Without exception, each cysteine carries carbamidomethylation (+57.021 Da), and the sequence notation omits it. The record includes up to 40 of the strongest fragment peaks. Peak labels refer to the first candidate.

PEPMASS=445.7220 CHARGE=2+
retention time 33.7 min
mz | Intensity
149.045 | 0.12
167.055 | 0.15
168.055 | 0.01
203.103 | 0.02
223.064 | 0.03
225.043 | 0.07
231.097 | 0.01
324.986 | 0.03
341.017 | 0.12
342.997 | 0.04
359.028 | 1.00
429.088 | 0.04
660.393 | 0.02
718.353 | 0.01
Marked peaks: 718.353 -> y5
Candidate: TAWVEER - 60%; alternatively anything else - 40%
Observed mass: 889.429 Da

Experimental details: Species: Phaffia rhodozyma. Protease: trypsin. Instrument = Q Exactive HF-X; fragmentation = HCD.